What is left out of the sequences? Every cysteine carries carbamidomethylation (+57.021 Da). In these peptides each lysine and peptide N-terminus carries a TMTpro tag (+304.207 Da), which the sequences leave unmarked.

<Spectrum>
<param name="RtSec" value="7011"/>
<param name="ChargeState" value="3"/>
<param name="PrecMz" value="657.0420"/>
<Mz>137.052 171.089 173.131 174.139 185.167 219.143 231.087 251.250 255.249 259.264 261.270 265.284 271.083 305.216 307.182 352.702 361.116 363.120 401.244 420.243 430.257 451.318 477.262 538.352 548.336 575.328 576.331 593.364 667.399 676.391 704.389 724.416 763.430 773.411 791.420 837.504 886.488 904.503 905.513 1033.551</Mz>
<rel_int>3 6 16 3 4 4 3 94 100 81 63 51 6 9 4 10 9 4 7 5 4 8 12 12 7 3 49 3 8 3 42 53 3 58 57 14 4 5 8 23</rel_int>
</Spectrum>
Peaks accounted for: 451.318 y1 +K; 538.352 y2 +S; 667.399 y3 +E; 724.416 y4 +G; 837.504 y5 +L; 420.243 b1 +D; 477.262 b2 +G; 576.331 b3 +V; 704.389 b4 +Q; 791.420 b5 +S; 904.503 b6 +L; 1033.551 b7 +E; 773.411 b5-H2O; 886.488 b6-H2O; 548.336 a3; 676.391 a4; 763.430 a5; 305.216 whole tag
Likeliest peptide: DGVQSLEVLGESK
Confidence: 0.99
Mods: only the fixed ones | Elemental formula: C73[13C]14H147N17[15N]4O29 | Calculated monoisotopic mass: 1968.1025 Da | Share of listed intensity explained: 43% | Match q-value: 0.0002 | Measured neutral mass: 1968.104 Da | Stretches of unproven order: none

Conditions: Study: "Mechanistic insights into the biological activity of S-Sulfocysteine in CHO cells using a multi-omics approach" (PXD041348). The sample derives from Cricetulus griseus. Recorded for this sample: run type: fraction series; strain: CHO-K1 GS; material: cells; extract: tryptic peptides, high pH reversed-phase fraction; fraction: fraction 2. Proteolytic enzyme: trypsin. Instrument for these spectra: timsTOF Pro.